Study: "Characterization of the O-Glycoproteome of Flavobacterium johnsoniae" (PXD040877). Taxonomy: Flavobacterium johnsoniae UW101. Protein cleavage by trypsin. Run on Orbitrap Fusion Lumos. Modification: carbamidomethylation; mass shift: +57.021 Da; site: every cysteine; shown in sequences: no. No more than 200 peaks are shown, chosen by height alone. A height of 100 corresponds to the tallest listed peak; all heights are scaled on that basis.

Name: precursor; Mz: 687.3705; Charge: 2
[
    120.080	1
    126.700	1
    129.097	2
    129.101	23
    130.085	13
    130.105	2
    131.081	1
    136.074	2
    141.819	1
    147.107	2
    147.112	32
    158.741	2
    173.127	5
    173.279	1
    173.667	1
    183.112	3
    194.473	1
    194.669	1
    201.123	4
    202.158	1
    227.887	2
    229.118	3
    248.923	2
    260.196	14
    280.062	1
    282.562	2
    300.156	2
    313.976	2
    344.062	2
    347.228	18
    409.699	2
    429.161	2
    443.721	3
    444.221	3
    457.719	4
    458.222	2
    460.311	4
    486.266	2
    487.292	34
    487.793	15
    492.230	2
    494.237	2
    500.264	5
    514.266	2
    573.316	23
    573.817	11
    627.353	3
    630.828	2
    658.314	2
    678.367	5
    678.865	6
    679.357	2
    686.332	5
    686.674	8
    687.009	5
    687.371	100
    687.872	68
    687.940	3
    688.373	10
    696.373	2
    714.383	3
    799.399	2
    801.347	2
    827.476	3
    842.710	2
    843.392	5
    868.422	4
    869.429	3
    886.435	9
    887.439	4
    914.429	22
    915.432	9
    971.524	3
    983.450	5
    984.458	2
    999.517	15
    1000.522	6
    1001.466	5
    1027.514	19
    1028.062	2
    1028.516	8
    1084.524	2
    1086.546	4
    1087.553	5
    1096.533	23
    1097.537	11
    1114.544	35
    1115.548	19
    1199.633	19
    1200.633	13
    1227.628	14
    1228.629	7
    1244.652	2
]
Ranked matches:
1. LDGDTRGGAAISIK (confident, 99%)
Modified residues: none; Precursor mass error: -3.3 ppm; Share of listed intensity explained: 83%; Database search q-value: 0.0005; Protein: Signal recognition particle protein (ffh, A5FNE4); Order not fixed by the main ion series: G3-D4, T5-R6, G7-A9
Peak identities:
y1 147.112
y2 260.196
y3 347.228
y4 460.311
y10²⁺ 487.292
y12²⁺ 573.316
y13²⁺ 630.828
b2 229.118
b6 658.314
b9 843.392
b10 914.429
b10²⁺ 457.719
b11 1027.514
b11²⁺ 514.266
b12 1114.544
b13 1227.628
y1-H2O 129.101
y1-NH3 130.085
b12-H2O 1096.533
a2 201.123
a10 886.435
a11 999.517
a12 1086.546
a13 1199.633
prec-H2O²⁺ 678.367
prec²⁺ 687.371
y1-H2O iso1 130.105
b10²⁺ iso1 458.222
y10²⁺ iso1 487.793
y12²⁺ iso1 573.817
prec-H2O²⁺ iso1 678.865
prec²⁺ iso1 687.872
prec²⁺ iso2 688.373
a10 iso1 887.439
b10 iso1 915.432
a11 iso1 1000.522
b11 iso1 1028.516
a12 iso1 1087.553
b12-H2O iso1 1097.537
b12 iso1 1115.548
a13 iso1 1200.633
b13 iso1 1228.629